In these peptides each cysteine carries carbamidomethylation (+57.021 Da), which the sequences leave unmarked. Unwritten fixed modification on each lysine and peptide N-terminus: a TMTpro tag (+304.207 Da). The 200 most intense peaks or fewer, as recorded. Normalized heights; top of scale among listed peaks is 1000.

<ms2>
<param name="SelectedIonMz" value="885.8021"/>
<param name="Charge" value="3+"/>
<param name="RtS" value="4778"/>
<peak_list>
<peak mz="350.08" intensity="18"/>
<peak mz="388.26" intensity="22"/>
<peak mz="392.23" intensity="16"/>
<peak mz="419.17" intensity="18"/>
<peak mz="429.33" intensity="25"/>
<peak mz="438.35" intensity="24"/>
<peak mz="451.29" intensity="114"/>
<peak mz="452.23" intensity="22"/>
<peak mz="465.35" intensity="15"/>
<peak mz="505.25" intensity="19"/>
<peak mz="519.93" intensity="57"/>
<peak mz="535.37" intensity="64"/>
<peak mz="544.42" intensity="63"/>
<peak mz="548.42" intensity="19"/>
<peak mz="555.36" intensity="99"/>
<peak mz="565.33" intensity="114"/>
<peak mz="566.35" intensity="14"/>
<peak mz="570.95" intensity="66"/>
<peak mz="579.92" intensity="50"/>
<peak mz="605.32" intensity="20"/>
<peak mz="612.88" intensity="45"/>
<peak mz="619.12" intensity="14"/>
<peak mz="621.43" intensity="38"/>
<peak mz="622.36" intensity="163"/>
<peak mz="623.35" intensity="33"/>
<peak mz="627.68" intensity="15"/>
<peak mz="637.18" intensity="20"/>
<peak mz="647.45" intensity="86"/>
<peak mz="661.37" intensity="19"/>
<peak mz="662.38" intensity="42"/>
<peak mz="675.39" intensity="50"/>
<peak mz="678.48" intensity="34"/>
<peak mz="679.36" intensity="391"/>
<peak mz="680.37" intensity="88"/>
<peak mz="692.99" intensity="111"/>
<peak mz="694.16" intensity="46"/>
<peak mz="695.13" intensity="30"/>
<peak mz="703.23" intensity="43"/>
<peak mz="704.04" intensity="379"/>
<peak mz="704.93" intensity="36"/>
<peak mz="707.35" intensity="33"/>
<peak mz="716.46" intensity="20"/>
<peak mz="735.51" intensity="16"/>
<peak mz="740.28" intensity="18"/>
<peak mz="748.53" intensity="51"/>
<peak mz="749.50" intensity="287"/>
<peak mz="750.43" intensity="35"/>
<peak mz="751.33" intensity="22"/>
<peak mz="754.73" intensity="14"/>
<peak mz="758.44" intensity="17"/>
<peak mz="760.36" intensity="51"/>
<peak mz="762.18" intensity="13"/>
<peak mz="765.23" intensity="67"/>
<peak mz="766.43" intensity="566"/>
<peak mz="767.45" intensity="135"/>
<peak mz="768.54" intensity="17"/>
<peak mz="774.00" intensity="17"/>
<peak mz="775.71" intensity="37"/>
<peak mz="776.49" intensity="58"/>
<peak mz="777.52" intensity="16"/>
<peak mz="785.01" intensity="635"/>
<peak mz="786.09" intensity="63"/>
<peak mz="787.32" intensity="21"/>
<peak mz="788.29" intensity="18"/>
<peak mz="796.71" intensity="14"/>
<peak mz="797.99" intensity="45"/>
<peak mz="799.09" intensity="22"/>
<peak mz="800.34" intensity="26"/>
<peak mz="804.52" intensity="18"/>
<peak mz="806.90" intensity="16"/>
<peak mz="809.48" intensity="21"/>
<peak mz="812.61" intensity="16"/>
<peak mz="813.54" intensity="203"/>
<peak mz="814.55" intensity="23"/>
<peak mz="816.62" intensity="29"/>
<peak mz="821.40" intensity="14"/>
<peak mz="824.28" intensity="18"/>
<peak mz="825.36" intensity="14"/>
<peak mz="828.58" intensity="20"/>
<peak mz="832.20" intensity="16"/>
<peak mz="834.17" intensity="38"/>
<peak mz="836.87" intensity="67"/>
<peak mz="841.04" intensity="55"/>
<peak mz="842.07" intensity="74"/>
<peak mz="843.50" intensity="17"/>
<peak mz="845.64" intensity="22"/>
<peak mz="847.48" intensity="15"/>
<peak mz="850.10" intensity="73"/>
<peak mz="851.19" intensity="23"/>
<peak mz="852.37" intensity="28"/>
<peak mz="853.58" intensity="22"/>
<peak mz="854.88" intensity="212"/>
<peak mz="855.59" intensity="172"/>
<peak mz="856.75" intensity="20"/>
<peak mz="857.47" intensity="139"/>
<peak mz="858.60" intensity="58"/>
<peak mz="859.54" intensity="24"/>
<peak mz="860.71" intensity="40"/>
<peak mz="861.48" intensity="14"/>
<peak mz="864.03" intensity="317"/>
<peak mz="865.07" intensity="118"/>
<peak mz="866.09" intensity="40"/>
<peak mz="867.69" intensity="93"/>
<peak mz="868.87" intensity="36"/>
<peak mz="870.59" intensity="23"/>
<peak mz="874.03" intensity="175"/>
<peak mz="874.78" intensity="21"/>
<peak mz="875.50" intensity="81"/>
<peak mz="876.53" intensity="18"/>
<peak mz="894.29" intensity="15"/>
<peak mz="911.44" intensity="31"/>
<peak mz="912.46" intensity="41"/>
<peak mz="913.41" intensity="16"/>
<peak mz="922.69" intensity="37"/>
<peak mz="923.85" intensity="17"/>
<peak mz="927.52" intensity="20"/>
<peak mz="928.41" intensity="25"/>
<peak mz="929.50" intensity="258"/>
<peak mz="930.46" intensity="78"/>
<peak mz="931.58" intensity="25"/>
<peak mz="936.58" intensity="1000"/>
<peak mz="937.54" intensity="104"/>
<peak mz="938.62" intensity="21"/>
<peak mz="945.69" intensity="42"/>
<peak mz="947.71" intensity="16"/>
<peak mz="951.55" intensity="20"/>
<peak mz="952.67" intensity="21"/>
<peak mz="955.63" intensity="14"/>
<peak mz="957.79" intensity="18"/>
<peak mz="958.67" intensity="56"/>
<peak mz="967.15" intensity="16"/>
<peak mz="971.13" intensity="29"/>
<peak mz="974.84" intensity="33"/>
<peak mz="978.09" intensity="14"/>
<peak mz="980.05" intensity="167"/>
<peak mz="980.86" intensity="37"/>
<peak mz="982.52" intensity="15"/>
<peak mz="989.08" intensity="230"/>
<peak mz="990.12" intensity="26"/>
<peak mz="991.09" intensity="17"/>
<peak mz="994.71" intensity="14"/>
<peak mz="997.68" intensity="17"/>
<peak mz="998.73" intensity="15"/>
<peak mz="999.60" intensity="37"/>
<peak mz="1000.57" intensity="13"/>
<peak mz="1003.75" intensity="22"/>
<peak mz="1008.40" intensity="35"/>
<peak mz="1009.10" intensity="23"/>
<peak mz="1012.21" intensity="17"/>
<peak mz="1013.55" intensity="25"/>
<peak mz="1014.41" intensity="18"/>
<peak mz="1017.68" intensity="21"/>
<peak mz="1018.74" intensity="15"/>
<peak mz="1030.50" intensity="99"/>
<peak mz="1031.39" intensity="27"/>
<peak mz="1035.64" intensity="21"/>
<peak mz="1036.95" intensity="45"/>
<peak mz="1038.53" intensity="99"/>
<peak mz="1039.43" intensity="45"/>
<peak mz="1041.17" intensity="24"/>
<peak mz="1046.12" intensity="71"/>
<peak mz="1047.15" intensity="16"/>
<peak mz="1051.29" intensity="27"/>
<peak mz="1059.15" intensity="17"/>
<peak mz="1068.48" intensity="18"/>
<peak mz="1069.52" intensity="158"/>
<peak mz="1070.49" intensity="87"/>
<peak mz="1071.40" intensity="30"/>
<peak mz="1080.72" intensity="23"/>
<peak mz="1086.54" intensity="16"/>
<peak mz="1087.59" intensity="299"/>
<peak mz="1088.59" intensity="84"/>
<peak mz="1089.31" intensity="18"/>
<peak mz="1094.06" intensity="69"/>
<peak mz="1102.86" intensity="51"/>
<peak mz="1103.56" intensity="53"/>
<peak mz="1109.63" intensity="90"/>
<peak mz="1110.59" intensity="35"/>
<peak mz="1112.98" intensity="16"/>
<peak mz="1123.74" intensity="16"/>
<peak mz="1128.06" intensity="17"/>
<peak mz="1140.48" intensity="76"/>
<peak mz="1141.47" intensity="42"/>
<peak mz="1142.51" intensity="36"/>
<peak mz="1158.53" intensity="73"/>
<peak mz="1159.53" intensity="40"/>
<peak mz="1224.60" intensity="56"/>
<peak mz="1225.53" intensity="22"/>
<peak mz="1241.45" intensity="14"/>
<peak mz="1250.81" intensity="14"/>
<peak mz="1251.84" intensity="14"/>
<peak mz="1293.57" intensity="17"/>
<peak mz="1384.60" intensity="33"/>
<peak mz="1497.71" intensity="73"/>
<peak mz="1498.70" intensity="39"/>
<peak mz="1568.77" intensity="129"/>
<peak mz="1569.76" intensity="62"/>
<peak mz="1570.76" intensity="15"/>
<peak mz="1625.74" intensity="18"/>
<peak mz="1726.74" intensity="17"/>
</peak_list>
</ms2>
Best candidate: SLGLTVYADCLAGTYSGGNK, 0.99
Modifications: only the fixed ones
Molecular formula: C104[13C]14H189N25[15N]4O37S
Theoretical neutral mass: 2654.3871 Da
Precursor error: -1.0 ppm
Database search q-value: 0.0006
Protein match: Retinal-specific phospholipid-transporting ATPase ABCA4 (ABCA4, P78363)
Organism: Homo sapiens
Neutral mass: 2654.384 Da
Order not fixed by the main ion series: S1-L4
Peak annotations:
451.29 → y1
565.33 → y2
622.36 → y3
679.36 → y4
766.43 → y5
929.50 → y6
1030.50 → y7
1087.59 → y8
1158.53 → y9
716.46 → y11^2
809.48 → y13^2
675.39 → b4
776.49 → b5
875.50 → b6
1109.63 → b8
555.36 → b8^2
1224.60 → b9
1384.60 → b10
692.99 → b10^2
1497.71 → b11
749.50 → b11^2
1568.77 → b12
785.01 → b12^2
813.54 → b13^2
864.03 → b14^2
989.08 → b16^2
662.38 → y4-NH3
911.44 → y6-H2O
912.46 → y6-NH3
1069.52 → y8-H2O
857.47 → b6-H2O
854.88 → b14-H2O^2
936.58 → b15-H2O^2
980.05 → b16-H2O^2
647.45 → a4
1038.53 → b7 or y17-H2O^2
452.23 → y1 13C
566.35 → y2 13C
623.35 → y3 13C
680.37 → y4 13C
767.45 → y5 13C
777.52 → b5 13C
858.60 → b6-H2O 13C
876.53 → b6 13C
913.41 → y6-NH3 13C
930.46 → y6 13C
1031.39 → y7 13C
1088.59 → y8 13C
1110.59 → b8 13C
1159.53 → y9 13C
1225.53 → b9 13C
1498.70 → b11 13C
1569.76 → b12 13C

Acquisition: Species: Homo sapiens. Experimental condition: material: retina (macular punch inferior to fovea); mixed in multiplex: post-mortem interval 12 h and 18 h, 7 donors; fraction: high pH fraction 31% acetonitrile. Enzyme used for proteolysis: trypsin. Run on Orbitrap Eclipse, fragmented with CID. Fragment masses are of low resolution, good to about 0.5 m/z.